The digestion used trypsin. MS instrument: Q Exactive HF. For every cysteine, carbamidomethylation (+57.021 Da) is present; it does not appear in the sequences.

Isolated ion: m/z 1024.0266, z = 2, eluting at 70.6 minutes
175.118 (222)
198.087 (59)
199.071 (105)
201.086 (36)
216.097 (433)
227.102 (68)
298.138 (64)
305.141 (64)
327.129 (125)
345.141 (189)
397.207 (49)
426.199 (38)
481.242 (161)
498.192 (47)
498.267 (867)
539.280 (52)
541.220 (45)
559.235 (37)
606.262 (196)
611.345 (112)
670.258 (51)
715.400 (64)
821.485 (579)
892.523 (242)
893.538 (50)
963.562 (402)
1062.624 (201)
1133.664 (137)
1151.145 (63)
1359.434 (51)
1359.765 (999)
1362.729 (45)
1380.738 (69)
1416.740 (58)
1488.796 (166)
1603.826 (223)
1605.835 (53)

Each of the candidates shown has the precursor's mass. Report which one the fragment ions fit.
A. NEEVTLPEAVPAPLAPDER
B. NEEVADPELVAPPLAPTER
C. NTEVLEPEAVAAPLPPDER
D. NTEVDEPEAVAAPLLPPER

It is D, NTEVDEPEAVAAPLLPPER. Matches (b and y ions) = 1 for A, 1 for B, 4 for C and 14 for D.

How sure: strong, 90%
What each peak is: y1 +R (175.118) | y4 +PPE (498.267) | y5 +L (611.345) | y7 +PL (821.485) | y8 +A (892.523) | y9 +A (963.562) | y10 +V (1062.624) | y11 +A (1133.664) | y13 +PE (1359.765) | y14 +E (1488.796) | y15 +D (1603.826) | b2 +NT (216.097) | b3 +E (345.141) | b5 +VD (559.235) | y4-NH3 (481.242) | b2-H2O (198.087) | b2-NH3 (199.071) | b3-H2O (327.129) | b4-H2O (426.199) | b5-H2O (541.220) | b6-H2O (670.258) | internal EA (201.086) | internal EP (227.102) | internal PEA (298.138) | internal PEAV (397.207) | internal PEAVAA (539.280)